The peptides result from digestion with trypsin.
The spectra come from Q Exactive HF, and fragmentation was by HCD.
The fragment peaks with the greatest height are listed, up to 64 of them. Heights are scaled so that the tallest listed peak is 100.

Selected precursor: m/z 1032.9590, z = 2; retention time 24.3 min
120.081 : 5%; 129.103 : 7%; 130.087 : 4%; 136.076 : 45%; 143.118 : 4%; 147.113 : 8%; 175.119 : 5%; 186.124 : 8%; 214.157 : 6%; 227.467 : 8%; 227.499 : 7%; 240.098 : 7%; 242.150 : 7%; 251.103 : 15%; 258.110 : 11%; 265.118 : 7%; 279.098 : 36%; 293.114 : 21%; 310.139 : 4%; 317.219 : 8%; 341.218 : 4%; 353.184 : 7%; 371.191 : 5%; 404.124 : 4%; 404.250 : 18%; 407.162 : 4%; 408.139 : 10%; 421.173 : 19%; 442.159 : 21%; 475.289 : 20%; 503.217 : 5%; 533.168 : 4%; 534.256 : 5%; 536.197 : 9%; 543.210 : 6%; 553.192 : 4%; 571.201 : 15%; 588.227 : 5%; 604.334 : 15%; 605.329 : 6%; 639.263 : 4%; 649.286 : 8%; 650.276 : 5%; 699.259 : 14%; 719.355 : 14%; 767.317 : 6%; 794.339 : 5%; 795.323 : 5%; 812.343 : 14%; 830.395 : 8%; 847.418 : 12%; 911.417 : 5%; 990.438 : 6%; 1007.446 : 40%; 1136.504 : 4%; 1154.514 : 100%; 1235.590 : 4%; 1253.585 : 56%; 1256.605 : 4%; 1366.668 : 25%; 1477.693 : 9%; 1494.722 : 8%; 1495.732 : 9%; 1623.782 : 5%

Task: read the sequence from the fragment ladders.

The precursor at m/z 1032.9590 with charge 2+ has a neutral mass of 2063.903 Da.

y-ion ladder, read starting at the C-terminus, from H2O plus a proton (19.018):
y1 147.113: +128.095 = K
y3 317.219: +170.106 = a gap, perhaps A + V, or G + L/I
y4 404.250: +87.031 = S
y5 475.289: +71.039 = A
y6 604.334: +129.045 = E
y7 719.355: +115.021 = D
y8 847.418: +128.063 = Q
y9 1007.446: +160.028 = C(+57.02)
y10 1154.514: +147.068 = F
y11 1253.585: +99.071 = V
y12 1366.668: +113.083 = L/I
y13 1494.722: +128.054 = Q
y14 1623.782: +129.060 = E
Taking the last y ion from MH+ leaves 441.13 = a stretch of undetermined residues

b ions, from the N-terminus, starting at a proton (1.007):
b2 279.098: +278.091 = a gap, perhaps D + Y, or F + M, or M + M(+15.99)
b3 442.159: +163.061 = Y
b4 571.201: +129.042 = E
b5 699.259: +128.058 = Q
b6 812.343: +113.084 = L/I
b7 911.417: +99.074 = V

Partial sequence: [278.091]YEQLVFC(cam)QDEAS[170.106]K. Mass does not tell L from I, so L stands for either.

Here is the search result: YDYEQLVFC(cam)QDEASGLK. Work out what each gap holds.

YD accounts for the 278.091 gap (calc. 278.090).
GL accounts for the 170.106 gap (calc. 170.106).
Peptide mass: 2063.915 Da (calculated).

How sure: confident
Interpreted peaks: 120.08: immonium F, 129.10: y1-H2O, 130.09: y1-NH3, 136.08: immonium Y, 147.11: y1, 214.16: int QL-CO, 240.10: int EQ-H2O, 242.15: int QL, 251.10: a2, 258.11: int EQ, 265.12: int YE-CO, 279.10: b2, 293.11: int YE, 317.22: y3, 341.22: int QLV, 353.18: int EQL-H2O, 371.19: int EQL, 404.12: int C(cam)QD, 404.25: y4, 408.14: int DYE, 421.17: int YEQ, 442.16: b3, 475.29: y5, 533.17: int C(cam)QDE, 534.26: int YEQL, 536.20: int DYEQ, 543.21: a4, 553.19: b4-H2O, 571.20: b4, 604.33: y6, 699.26: b5, 719.36: y7, 794.34: b6-H2O, 795.32: b6-NH3, 812.34: b6, 830.40: y8-NH3, 847.42: y8, 911.42: b7, 1007.45: y9, 1136.50: y10-H2O, 1154.51: y10, 1235.59: y11-H2O, 1253.59: y11, 1366.67: y12, 1477.69: y13-NH3, 1494.72: y13, 1495.73: y13 isotope, 1623.78: y14